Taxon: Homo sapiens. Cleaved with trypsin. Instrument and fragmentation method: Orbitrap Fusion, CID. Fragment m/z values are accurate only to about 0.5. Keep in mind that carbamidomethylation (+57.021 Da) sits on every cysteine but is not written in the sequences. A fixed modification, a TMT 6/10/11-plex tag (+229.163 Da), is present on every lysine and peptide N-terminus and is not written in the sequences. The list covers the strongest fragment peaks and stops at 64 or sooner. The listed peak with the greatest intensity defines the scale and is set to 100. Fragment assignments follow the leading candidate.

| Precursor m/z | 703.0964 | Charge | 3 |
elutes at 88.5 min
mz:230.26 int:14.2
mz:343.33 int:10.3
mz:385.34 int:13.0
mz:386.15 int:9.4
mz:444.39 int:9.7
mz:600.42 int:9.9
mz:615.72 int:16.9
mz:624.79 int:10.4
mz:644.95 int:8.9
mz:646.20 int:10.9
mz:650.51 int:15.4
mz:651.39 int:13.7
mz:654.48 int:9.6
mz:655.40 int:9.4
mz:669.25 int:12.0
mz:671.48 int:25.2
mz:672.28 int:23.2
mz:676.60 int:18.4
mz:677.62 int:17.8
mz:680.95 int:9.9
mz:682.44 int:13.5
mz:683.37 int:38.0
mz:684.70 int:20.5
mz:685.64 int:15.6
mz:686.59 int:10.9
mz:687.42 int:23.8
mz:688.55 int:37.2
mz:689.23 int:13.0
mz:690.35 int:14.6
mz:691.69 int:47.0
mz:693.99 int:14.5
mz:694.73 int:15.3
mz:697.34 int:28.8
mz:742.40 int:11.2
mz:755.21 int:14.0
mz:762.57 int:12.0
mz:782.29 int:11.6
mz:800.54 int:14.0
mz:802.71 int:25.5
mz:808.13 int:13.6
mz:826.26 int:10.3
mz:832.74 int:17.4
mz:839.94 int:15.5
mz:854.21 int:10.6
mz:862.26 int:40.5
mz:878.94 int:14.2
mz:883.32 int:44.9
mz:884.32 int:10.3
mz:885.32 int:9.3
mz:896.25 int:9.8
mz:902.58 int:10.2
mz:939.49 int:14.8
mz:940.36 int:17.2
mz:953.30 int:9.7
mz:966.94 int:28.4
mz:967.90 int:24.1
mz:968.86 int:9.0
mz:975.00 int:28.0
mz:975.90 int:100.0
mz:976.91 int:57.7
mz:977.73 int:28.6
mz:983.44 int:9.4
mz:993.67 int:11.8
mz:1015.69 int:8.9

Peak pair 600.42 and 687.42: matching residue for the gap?
The two peaks differ by 87.00; this matches serine (S), residue mass 87.03.

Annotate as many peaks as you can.
b1 at 343.33 | y3 at 385.34 | b2 or b7++ at 444.39 | b4 at 600.42 | y9++ at 654.48 | b11++ at 683.37 | b5 at 687.42 | p-H2O+++ at 697.34 | y4 at 742.40 | b6 at 800.54 | y13++ at 832.74 | b12++ at 862.26 | y14++ at 883.32 | y6 at 993.67 | b8 at 1015.69

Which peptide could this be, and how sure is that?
{"LTGVSISQVNHKPLR": 0.99}

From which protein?
Flotillin-1 (FLOT1, O75955), residues 411 to 425.

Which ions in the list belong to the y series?
y3, y4, y6, y9, y13 and y14.

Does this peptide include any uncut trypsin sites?
None were missed.